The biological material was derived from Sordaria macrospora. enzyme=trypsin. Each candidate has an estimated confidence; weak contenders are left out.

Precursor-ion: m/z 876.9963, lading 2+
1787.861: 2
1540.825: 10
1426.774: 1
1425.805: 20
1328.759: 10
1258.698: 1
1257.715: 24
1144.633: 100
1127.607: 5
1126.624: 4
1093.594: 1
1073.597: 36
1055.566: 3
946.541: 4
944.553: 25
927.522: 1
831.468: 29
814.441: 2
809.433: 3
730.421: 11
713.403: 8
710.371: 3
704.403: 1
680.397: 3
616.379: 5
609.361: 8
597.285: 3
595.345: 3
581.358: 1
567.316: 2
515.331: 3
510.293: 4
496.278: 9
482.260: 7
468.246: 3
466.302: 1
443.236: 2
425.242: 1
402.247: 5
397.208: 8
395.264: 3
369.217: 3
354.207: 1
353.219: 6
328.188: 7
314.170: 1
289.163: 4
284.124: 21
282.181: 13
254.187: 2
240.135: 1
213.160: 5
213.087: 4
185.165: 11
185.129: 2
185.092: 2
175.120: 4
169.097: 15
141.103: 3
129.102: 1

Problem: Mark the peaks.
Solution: 141.103 is int. PA-CO, 169.097 is int. PA, 175.120 is y1, 185.092 is int. DP-CO, 185.129 is int. AI, 185.165 is a2, 213.087 is int. DP, 213.160 is b2, 282.181 is int. PAI, 284.124 is int. DPA, 289.163 is y2, 314.170 is int. IAE, 328.188 is b3, 353.219 is int. PAIA, 397.208 is int. DPAI, 402.247 is y3, 425.242 is b4, 482.260 is int. PAIAE, 496.278 is b5, 515.331 is y4, 595.345 is int. PAIAEI, 609.361 is b6, 616.379 is y5, 680.397 is b7, 704.403 is y13-H2O++, 713.403 is y13++, 730.421 is y6, 809.433 is b8, 814.441 is y7-NH3, 831.468 is y7, 927.522 is y8-NH3, 944.553 is y8, 1073.597 is y9, 1126.624 is y10-H2O, 1127.607 is y10-NH3, 1144.633 is y10, 1257.715 is y11, 1328.759 is y12, 1425.805 is y13, 1540.825 is y14

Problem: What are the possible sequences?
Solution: LVDPAIAEITNTILNR
Confidence: 99%
Other candidates: none close

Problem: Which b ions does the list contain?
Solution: b2, b3, b4, b5, b6, b7 and b8.